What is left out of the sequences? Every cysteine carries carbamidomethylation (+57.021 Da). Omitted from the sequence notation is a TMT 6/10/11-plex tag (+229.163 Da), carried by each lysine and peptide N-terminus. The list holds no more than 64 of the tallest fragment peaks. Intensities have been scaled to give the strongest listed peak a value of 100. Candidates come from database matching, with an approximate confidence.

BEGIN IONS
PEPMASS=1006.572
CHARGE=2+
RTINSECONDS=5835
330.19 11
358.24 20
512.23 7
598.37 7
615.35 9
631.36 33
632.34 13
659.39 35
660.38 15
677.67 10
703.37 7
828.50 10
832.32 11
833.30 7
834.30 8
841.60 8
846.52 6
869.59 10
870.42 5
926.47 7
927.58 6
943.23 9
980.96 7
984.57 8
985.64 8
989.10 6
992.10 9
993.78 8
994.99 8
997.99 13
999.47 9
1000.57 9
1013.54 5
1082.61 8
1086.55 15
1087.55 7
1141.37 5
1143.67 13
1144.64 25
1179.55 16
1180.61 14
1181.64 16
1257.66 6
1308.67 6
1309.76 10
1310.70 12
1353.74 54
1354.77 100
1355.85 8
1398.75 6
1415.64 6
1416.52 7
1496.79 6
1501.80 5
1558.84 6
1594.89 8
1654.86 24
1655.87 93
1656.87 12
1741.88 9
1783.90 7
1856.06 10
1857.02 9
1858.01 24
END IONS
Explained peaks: 330.19: a2 | 358.24: b2 | 512.23: b4 | 598.37: y5-NH3 | 615.35: y5 | 631.36: a5 | 659.39: b5 | 660.38: b5+i | 677.67: y13^2 | 841.60: a7 | 869.59: b7 | 870.42: b7+i | 926.47: b8 | 999.47: y9 | 1013.54: b9 | 1082.61: a10 | 1086.55: y10 | 1087.55: y10+i | 1143.67: y11 | 1310.70: b12 | 1353.74: y13 | 1654.86: y16
Match: GAPGFPLGSPLSSPVFPR 90%
Formula: C92[13C]4H147N22[15N]O24
Calculated mass: 2011.1094 Da
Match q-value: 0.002
Cleavage: one end was not made by the enzyme

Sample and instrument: Sampled organism(s): Homo sapiens. Recorded for this sample: material: formalin-fixed paraffin-embedded tumour tissue; clinical group: soft tissue sarcoma; mixed: 10 sarcoma patient samples plus pooled reference; fraction: high-pH fraction 04. Proteins were proteolysed with trypsin. Instrument = Orbitrap Fusion Lumos; fragmentation = CID. Fragments were measured at unit resolution, so match them within 0.5 m/z.